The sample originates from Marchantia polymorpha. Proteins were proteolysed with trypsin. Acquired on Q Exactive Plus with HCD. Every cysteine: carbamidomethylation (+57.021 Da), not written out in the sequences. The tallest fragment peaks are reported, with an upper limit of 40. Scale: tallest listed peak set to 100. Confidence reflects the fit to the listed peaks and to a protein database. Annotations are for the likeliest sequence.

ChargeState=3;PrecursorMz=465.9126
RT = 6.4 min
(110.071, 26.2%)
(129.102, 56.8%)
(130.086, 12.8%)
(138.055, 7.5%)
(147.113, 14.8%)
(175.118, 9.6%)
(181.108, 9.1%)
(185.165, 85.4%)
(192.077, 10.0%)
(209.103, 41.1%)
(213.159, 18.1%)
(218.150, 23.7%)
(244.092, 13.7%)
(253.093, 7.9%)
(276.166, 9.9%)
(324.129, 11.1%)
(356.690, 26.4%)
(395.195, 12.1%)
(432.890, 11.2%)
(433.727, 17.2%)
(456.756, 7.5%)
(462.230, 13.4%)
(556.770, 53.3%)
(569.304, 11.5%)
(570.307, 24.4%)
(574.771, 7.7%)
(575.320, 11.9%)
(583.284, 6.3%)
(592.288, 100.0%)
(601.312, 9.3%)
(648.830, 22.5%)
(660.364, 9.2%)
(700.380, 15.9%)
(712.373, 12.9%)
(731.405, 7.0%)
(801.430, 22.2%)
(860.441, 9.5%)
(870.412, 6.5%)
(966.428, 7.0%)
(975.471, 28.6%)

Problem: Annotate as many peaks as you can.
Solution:
* 592.288 = y11^2+
* 185.165 = a2
* 129.102 = y1-H2O
* 556.770 = y10^2+
* 209.103 = int. AH
* 975.471 = y9
* 110.071 = immonium H
* 218.150 = y2
* 648.830 = y12^2+
* 213.159 = b2
* 147.113 = y1
* 130.086 = y1-NH3
* 395.195 = y11^3+
* 432.890 = y12^3+
* 324.129 = int. AHD
* 860.441 = y8
* 660.364 = y6
* 181.108 = int. AH-CO
* 253.093 = int. HD
* 731.405 = y7
* 583.284 = y11-H2O^2+

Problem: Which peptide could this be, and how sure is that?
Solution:
1. VIAHDEAGKQEAK: 99%